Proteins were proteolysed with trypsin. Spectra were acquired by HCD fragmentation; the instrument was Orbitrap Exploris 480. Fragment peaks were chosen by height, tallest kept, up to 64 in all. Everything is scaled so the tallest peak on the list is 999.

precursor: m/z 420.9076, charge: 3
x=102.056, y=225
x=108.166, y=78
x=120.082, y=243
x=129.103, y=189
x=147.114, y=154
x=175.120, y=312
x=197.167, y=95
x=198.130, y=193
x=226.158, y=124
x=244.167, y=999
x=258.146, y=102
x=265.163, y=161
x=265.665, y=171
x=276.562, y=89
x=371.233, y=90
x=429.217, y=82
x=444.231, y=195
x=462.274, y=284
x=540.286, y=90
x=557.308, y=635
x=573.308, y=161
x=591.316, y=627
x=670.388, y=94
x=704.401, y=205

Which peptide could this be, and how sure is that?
{"KEWILEAFPK": 0.99}

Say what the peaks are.
y2 at 244.17, b4 at 557.31, y5 at 591.32, y4 at 462.27, imm. F at 120.08, imm. E at 102.06, y6 at 704.40, b3 at 444.23, y1-H2O at 129.10, y5-H2O at 573.31, y1 at 147.11, y2-H2O at 226.16, b2 at 258.15, b5 at 670.39, b4-NH3 at 540.29, int EWI at 429.22